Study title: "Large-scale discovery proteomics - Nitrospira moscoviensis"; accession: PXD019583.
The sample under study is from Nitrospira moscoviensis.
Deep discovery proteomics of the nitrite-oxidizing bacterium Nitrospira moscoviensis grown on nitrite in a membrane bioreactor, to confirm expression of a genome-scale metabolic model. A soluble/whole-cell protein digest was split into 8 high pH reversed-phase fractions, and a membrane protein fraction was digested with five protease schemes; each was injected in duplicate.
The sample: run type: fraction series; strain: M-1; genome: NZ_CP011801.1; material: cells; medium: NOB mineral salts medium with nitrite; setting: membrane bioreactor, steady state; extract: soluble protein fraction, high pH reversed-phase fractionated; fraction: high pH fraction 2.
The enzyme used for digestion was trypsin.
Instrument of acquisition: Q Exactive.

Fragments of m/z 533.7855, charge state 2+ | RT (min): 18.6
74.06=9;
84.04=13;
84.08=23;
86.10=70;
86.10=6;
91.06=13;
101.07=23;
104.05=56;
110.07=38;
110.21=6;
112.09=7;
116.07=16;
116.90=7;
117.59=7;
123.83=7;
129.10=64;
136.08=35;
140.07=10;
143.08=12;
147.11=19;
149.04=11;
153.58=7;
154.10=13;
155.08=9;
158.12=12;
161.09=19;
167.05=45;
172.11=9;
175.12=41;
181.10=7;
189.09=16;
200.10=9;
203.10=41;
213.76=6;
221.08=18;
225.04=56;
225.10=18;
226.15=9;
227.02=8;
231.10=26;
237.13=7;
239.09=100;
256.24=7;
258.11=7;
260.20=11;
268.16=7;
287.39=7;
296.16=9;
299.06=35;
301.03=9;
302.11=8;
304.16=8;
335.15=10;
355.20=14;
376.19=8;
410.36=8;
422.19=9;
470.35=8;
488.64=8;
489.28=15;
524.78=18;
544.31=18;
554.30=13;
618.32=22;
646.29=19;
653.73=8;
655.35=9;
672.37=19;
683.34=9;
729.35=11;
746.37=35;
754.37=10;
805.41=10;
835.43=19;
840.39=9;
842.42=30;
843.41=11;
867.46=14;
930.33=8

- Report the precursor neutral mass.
  Computed: 1065.556 Da. Method: (m/z − 1.00728) × 2.

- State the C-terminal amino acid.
  Arginine (R)

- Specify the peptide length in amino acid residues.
  Peptide length = 9 residues.

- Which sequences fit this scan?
  QALAEHLER
How sure: very strong, 99%
Runners-up: none close

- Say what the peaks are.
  [(86.10, "Imm-L/I"), (175.12, "y1"), (110.07, "Imm-H"), (746.37, "b7-NH3"), (101.07, "a1"), (524.78, "prec-H2O++"), (867.46, "y7"), (84.04, "Imm-E-H2O"), (554.30, "y4"), (754.37, "y6"), (172.11, "a2"), (683.34, "y5"), (296.16, "b3-NH3"), (200.10, "b2"), (304.16, "y2"), (112.09, "Imm-R-NH3")]

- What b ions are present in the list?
  b2.

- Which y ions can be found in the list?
  y1, y2, y4, y5, y6 and y7.

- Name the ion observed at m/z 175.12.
  m/z: 175.12 | Ion: y1 | Description: the last residue (R), charge 1+